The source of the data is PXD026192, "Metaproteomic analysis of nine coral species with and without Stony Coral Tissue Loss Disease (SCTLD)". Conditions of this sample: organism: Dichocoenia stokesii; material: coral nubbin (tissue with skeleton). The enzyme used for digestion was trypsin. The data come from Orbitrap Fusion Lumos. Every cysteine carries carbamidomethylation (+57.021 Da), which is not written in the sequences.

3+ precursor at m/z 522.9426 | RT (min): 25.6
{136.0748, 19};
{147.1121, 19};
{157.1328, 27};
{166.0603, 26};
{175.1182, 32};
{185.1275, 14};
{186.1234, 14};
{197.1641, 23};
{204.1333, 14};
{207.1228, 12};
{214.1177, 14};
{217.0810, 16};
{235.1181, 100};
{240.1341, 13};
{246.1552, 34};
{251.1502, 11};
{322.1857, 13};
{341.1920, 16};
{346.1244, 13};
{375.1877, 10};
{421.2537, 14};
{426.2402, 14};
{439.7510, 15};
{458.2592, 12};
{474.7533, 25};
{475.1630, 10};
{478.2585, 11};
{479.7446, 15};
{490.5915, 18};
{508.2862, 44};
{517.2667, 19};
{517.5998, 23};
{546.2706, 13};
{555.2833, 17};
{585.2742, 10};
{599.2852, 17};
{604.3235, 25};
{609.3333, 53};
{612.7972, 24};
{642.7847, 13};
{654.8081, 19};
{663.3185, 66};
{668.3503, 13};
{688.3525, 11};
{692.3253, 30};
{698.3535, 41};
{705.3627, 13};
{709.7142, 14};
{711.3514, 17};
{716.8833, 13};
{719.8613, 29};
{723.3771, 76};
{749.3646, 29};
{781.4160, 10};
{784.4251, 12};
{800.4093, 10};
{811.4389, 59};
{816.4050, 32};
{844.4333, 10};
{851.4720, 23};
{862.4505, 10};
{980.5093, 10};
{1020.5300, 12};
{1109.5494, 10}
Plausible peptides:
#1 PHVNVGTIGHVDHGK, 0.90
Mods: none; Elemental formula: C68H107N23O20; Mass error: -0.2 ppm; Share of listed intensity explained: 26%; Bonds covered: 10 of 14; Precursor neutral mass: 1565.806 Da; Order taken from the database: V3-V5, G9-H10, V11-D12
What each peak is: 147.1121 [y_1], 186.1234 [y_2-H2O], 204.1333 [y_2], 207.1228 [a_2], 235.1181 [b_2], 341.1920 [y_3], 375.1877 [y_7++], 490.5915 [y_14+++], 517.2667 [p-NH3+++], 517.5998 [p-NH3+++ isotope], 555.2833 [y_5], 604.3235 [b_6], 705.3627 [b_7], 749.3646 [y_7], 844.4333 [y_8-H2O], 862.4505 [y_8], 1020.5300 [y_10]